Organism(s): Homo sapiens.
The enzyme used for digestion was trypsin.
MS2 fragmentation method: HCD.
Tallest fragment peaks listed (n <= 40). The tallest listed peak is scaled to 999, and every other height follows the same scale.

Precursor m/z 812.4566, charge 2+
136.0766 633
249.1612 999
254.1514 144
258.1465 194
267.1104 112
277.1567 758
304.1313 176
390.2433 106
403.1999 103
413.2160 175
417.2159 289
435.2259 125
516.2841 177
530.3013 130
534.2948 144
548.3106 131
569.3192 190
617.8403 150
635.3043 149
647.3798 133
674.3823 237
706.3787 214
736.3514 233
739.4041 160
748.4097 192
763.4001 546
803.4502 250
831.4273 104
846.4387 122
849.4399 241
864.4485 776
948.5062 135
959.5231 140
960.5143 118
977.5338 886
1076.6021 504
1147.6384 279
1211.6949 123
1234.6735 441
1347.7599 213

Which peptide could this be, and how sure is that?
1. YLLSAVLTGHRHEK - 99%

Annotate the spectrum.
413.22 is y3, 569.32 is y4, 706.38 is y5, 763.40 is y6, 864.45 is y7, 977.53 is y8, 1076.60 is y9, 1147.64 is y10, 1234.67 is y11, 617.84 is y11^2+, 1347.76 is y12, 674.38 is y12^2+, 277.16 is b2, 390.24 is b3, 548.31 is b5, 647.38 is b6, 1211.69 is b11, 739.40 is b13^2+, 258.15 is y2-18, 846.44 is y7-18, 959.52 is y8-18, 960.51 is y8-17, 530.30 is b5-18, 249.16 is a2, 803.45 is p-18^2+, 267.11 is internal HE, 136.08 is imm. Y

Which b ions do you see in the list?
b2, b3, b5, b6, b11 and b13.